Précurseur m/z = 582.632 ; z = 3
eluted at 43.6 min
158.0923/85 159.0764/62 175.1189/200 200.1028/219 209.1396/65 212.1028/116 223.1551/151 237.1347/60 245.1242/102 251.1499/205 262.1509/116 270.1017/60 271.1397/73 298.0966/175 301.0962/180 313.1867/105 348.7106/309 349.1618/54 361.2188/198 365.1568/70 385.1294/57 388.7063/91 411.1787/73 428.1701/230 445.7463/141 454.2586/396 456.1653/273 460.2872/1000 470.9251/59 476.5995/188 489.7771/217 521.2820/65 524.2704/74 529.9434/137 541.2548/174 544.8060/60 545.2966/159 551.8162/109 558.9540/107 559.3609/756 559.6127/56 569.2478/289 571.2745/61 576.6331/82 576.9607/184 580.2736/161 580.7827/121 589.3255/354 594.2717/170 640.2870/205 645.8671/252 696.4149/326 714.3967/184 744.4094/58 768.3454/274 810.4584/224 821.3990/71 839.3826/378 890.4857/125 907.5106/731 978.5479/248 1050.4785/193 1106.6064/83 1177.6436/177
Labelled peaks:
- y1-NH3, 158.09
- b2, 159.08
- y1, 175.12
- internal AQ, 200.10
- internal HV-CO, 209.14
- internal PN, 212.10
- internal HL-CO, 223.16
- internal HV, 237.13
- y2-NH3, 245.12
- internal HL, 251.15
- y2, 262.15
- internal C[Carbamidomethyl]H-CO, 270.10
- internal AQA, 271.14
- internal C[Carbamidomethyl]H, 298.10
- b3-H2O, 301.10
- internal LAQ, 313.19
- y6++, 348.71
- internal PNH, 349.16
- y3, 361.22
- internal SC[Carbamidomethyl]H, 385.13
- internal C[Carbamidomethyl]HL, 411.18
- a4, 428.17
- y8-NH3++, 445.75
- y8++, 454.26
- b4, 456.17
- y4, 460.29
- y13+++, 476.60
- y9++, 489.78
- y14+++, 529.94
- a5, 541.25
- y10-H2O++, 544.81
- y10-NH3++, 545.30
- y15+++, 558.95
- y5, 559.36
- b5, 569.25
- p-H2O+++, 576.63
- p-NH3+++, 576.96
- y11++, 589.33
- b11++, 594.27
- b6, 640.29
- y12++, 645.87
- y6, 696.41
- y13++, 714.40
- b7, 768.35
- y7, 810.46
- b8, 839.38
- y8-NH3, 890.49
- y8, 907.51
- y9, 978.55
- b10, 1050.48
- y10, 1106.61
- y11, 1177.64
Plausible peptides:
1. ASC[Carbamidomethyl]HLAQAPNHVVVSR: 0.99
Molecular formula: C73H120N26O22S; Calculated mass: 1744.8791 Da; Intensity explained: 92%; Cleavages seen: 15 of 15; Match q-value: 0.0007; Neutral mass: 1744.874 Da; Specificity: one end was not made by the enzyme

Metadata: The analysed material came from Mus musculus. Recorded for this sample: genotype: wild type; material: platelet releasate; treatment: thrombin 0.5 U/ml; time: 5 min; sex: male. The proteins were cleaved with trypsin. Spectra were acquired by HCD fragmentation; the instrument was Q Exactive HF.